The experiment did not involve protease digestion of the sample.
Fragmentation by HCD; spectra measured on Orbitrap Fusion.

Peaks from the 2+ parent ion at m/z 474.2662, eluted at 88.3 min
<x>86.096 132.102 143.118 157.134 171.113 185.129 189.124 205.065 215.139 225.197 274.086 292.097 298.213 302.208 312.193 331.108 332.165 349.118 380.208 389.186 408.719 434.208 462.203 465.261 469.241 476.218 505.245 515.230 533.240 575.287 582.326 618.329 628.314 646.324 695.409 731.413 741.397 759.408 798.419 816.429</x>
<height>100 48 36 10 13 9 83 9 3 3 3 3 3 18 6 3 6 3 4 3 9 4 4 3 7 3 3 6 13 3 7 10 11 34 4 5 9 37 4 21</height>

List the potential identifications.
AIM(ox)GSGILGL, 0.99

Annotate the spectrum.
y1 +L	132.10
y2 +G	189.12
y3 +L	302.21
b2 +AI	185.13
b3 +M(ox)	332.17
b4 +G	389.19
b5 +S	476.22
b6 +G	533.24
b7 +I	646.32
b8 +L	759.41
b9 +G	816.43
y2-H2O	171.11
b6-CH4SO	469.24
b6-H2O	515.23
b7-CH4SO	582.33
b7-H2O	628.31
b8-CH4SO	695.41
b8-H2O	741.40
b9-H2O	798.42
a2	157.13
a6	505.25
a7	618.33
a8	731.41
p-H2O^2	465.26
int. M(ox)G	205.07
int. M(ox)GS-H2O	274.09
int. M(ox)GS	292.10
int. M(ox)GSG	349.12
imm. L/I	86.10

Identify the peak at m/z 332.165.
The ion b3 accounts for m/z 332.165: the first 3 residues (AIM), charge 1+.

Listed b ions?
b2, b3, b4, b5, b6, b7, b8 and b9.

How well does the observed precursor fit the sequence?
The calculated value is m/z 474.2652, and the resulting error is +2.2 ppm.

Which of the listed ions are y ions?
y1, y2 and y3.